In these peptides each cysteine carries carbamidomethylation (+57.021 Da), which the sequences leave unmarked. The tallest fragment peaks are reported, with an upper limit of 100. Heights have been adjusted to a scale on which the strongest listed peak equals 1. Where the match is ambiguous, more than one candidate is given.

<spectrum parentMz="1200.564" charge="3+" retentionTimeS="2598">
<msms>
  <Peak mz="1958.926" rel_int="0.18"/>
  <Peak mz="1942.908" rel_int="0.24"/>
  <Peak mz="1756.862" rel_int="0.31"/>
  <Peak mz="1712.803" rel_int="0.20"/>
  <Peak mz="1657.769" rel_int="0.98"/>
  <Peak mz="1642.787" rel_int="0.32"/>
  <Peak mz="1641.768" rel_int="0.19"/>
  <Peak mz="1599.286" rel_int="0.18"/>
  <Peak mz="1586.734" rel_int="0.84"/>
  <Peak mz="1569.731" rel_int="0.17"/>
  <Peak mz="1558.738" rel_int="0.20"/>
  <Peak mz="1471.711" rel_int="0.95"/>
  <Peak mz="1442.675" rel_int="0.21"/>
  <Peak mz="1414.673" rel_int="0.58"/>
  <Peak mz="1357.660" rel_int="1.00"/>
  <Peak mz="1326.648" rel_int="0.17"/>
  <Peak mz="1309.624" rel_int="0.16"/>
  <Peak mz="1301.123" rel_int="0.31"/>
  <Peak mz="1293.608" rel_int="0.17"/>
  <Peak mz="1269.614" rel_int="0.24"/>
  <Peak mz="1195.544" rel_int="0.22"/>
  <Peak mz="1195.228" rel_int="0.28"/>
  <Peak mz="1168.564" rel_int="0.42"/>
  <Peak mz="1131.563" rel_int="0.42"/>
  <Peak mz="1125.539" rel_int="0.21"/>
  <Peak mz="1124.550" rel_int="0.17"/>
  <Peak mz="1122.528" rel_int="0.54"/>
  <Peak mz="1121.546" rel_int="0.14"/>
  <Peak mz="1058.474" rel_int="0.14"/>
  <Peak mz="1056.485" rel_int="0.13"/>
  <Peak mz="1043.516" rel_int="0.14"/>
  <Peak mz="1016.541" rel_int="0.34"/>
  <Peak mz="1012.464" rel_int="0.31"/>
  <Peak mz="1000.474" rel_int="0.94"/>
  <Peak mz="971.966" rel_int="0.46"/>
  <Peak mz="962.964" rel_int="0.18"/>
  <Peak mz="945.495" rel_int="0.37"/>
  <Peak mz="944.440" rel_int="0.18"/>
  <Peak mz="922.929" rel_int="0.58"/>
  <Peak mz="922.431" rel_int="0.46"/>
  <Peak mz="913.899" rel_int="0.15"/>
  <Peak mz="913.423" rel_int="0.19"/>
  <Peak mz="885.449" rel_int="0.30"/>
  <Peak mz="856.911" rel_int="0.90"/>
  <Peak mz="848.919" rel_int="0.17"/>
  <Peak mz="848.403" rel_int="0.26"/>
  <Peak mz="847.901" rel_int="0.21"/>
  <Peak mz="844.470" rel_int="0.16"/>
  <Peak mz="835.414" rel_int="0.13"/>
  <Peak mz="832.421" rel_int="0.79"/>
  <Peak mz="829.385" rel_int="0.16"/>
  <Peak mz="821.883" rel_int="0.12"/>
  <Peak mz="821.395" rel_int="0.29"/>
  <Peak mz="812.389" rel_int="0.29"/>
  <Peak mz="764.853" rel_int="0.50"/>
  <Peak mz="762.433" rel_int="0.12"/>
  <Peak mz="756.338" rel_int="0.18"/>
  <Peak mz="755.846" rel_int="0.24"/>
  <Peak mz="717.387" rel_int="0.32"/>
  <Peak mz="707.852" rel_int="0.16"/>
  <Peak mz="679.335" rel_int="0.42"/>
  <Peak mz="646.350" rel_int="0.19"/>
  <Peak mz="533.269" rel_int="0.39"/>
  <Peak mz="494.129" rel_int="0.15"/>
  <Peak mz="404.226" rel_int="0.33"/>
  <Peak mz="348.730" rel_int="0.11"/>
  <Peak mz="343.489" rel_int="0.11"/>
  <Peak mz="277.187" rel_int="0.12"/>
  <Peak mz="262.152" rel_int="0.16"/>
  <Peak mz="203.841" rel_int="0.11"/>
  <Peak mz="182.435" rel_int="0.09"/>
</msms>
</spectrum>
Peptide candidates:
#1 SGNELRVEDPATGDSIAMVADGGPEDAIDALEAASR	high, 99%
Modified residues: none | Molecular formula: C147H239N43O60S | Calculated mass: 3598.6693 Da | Bond coverage: 23 of 35 | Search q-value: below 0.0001 | Source protein: Succinate-semialdehyde dehydrogenase [NADP(+)] GabD (gabD2, A0A0D8FTL2) | Location: 29-64 | Organism: Ferrimicrobium acidiphilum | Measured neutral mass: 3598.670 Da | Order taken from the database: S1-E8, P10-A11, D14-S15, P24-E25, S35-R36
Marked peaks: 262.152: y2; 404.226: y4; 533.269: y5; 646.350: y6; 717.387: y7; 832.421: y8; 945.495: y9; 1016.541: y10; 1131.563: y11; 1357.660: y13; 679.335: y13^2+; 1414.673: y14; 707.852: y14^2+; 1471.711: y15; 1586.734: y16; 1657.769: y17; 829.385: y17^2+; 1756.862: y18; 944.440: y19^2+; 1958.926: y20; 885.449: b8; 1000.474: b9; 1168.564: b11; 1269.614: b12; 1326.648: b13; 764.853: b15^2+; 1641.768: b16; 821.395: b16^2+; 1712.803: b17; 856.911: b17^2+; 922.431: b18^2+; 1942.908: b19; 971.966: b19^2+; 1569.731: y16-NH3; 1309.624: b13-NH3; 755.846: b15-H2O^2+; 756.338: b15-NH3^2+; 812.389: b16-H2O^2+; 847.901: b17-H2O^2+; 848.403: b17-NH3^2+; 913.423: b18-H2O^2+; 913.899: b18-NH3^2+; 962.964: b19-H2O^2+; 1056.485: b21-NH3^2+; 922.929: b18^2+ isotope

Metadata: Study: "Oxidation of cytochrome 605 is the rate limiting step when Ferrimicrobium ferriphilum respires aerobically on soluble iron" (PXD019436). Species sampled: Ferrimicrobium acidiphilum DSM 19497. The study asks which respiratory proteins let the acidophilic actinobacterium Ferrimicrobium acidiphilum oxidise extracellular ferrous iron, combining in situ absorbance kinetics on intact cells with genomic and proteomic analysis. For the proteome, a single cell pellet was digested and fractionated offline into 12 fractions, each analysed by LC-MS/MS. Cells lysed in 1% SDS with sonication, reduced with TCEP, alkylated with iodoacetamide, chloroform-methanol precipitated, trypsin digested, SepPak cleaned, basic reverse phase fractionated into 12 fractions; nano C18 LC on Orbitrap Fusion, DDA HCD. Sample conditions: strain: DSM 19497; material: cells. Proteolysis was carried out with trypsin. Fragmentation: HCD; instrument: Orbitrap Fusion.